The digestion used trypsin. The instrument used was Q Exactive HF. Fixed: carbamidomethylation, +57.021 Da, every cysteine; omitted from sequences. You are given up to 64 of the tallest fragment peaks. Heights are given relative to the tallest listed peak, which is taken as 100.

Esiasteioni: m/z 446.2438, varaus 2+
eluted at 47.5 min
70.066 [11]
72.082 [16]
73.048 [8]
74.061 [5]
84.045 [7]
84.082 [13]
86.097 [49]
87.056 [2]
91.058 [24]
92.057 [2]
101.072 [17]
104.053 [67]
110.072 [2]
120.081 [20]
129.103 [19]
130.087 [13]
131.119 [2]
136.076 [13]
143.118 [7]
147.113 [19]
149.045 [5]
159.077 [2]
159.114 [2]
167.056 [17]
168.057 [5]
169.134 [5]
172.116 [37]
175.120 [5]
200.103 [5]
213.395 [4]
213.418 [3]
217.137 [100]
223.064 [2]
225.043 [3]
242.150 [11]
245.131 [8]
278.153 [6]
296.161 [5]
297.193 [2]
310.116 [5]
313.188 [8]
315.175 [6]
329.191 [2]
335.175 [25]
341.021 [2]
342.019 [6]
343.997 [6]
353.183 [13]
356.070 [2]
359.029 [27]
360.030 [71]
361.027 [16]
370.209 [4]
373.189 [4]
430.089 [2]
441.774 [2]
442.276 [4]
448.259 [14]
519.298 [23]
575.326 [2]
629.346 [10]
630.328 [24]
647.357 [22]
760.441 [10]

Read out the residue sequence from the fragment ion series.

The precursor ion (m/z 446.2438, charge 2+) has a neutral mass of 890.473 Da.

Starting from water plus a proton (19.018), the y series reads from the C-terminus:
y1 147.113: +128.095 = K
y2 278.153: +131.040 = M
y3 335.175: +57.022 = G
y4 448.259: +113.084 = L/I
y5 519.298: +71.039 = A
y6 647.357: +128.059 = Q
y7 760.441: +113.084 = L/I
Subtracting the last y ion from MH+: 131.04 = M

b series read N-terminus first; origin at a proton (1.007):
b2 245.131: +244.124 = a mass that would fit F + P, or L/I + M
b3 373.189: +128.058 = Q

We match the spectrum to MLQALGMK, calculated mass 890.472 Da. Note that the steps do not separate L from I.

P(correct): 0.99
Assigned peaks: 147.11 = y1; 278.15 = y2; 335.18 = y3; 448.26 = y4; 519.30 = y5; 647.36 = y6; 760.44 = y7; 245.13 = b2; 373.19 = b3; 129.10 = y1-H2O; 130.09 = y1-NH3; 630.33 = y6-NH3; 217.14 = a2; 200.10 = int QA; 242.15 = int LQ; 313.19 = int LQA; 370.21 = int QALG; 84.05 = immonium Q-NH3; 84.08 = immonium K-NH3; 86.10 = immonium L/I; 101.07 = immonium Q; 104.05 = immonium M